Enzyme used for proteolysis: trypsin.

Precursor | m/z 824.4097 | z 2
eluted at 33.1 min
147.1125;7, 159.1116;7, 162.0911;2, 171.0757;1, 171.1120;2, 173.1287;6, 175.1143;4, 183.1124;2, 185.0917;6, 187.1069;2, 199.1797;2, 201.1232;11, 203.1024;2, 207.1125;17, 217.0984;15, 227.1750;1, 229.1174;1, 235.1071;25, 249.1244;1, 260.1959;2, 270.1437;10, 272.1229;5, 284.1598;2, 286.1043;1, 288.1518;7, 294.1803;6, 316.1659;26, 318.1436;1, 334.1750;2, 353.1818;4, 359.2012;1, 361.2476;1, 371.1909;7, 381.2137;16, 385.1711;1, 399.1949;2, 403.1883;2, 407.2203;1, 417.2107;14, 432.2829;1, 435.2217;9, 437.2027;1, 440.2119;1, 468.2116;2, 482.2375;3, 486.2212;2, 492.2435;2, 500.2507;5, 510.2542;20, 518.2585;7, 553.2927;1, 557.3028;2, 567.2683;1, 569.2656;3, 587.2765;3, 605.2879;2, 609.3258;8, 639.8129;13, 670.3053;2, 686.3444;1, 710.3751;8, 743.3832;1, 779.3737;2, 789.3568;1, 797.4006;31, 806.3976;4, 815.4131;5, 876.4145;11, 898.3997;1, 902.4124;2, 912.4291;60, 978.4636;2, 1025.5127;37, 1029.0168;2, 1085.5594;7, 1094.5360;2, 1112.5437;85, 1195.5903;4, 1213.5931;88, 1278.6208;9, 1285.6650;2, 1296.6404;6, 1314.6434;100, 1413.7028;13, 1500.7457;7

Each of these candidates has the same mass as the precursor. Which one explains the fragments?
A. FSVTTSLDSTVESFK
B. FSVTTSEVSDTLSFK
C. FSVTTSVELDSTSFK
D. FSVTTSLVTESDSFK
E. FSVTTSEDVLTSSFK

Answer: A

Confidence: 0.99
Interpreted peaks:
- 147.1125: y_1
- 159.1116: int(SV-CO)
- 173.1287: int(VT-CO)
- 183.1124: int(VT-H2O)
- 185.0917: int(TT-H2O)
- 187.1069: int(SV)
- 201.1232: int(VT)
- 203.1024: int(TT)
- 207.1125: a_2
- 217.0984: b_2-H2O
- 229.1174: int(LD)
- 235.1071: b_2
- 294.1803: y_2
- 316.1659: b_3-H2O
- 334.1750: b_3
- 381.2137: y_3
- 417.2107: b_4-H2O
- 435.2217: b_4
- 492.2435: y_4-H2O
- 510.2542: y_4
- 518.2585: b_5-H2O
- 605.2879: b_6-H2O
- 609.3258: y_5
- 710.3751: y_6
- 797.4006: y_7
- 912.4291: y_8
- 1025.5127: y_9
- 1094.5360: y_10-H2O
- 1112.5437: y_10
- 1195.5903: y_11-H2O
- 1213.5931: y_11
- 1296.6404: y_12-H2O
- 1314.6434: y_12
- 1413.7028: y_13
- 1500.7457: y_14